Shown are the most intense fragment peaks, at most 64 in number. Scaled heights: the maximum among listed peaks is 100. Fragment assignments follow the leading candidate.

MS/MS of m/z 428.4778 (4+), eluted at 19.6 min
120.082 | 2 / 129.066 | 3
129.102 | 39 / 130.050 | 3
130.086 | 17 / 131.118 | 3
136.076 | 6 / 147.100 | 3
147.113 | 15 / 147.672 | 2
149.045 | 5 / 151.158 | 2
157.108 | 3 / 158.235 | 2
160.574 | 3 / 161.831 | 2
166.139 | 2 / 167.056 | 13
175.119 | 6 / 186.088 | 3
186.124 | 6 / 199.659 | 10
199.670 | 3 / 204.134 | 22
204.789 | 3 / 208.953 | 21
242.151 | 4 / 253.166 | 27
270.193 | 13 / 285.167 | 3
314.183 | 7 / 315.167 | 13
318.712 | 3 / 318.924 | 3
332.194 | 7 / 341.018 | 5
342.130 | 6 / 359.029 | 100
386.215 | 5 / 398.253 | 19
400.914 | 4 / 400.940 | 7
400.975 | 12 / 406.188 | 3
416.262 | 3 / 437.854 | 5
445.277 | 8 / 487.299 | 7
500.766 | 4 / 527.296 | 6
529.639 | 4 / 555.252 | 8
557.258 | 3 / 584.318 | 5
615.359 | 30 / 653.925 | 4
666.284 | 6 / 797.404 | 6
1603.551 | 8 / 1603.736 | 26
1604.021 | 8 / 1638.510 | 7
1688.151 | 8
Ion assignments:
  147.113 y1
  204.134 y2
  332.194 y3
  445.277 y4
  270.193 b2
  398.253 b3
  527.296 b4
  584.318 b5
  129.102 y1-H2O
  130.086 y1-NH3
  186.124 y2-H2O
  314.183 y3-H2O
  315.167 y3-NH3
  253.166 b2-NH3
  342.130 internal PED
Best candidate: LRQEGQGRPEDIQGK [0.99]
Monoisotopic mass: 1709.8809 Da
Explained intensity: 35%
Bond coverage: 8 of 14
Protein: Spliceosome-associated protein CWC15 homolog (G4LVC1)
Position in protein: 43-57
Protein's organism: Schistosoma mansoni
Neutral mass: 1709.882 Da

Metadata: The analysed material came from Schistosoma mansoni. Recorded for this sample: material: esophageal fragment; time: adult, 45 days after mouse infection. Peptides were produced with trypsin as the protease.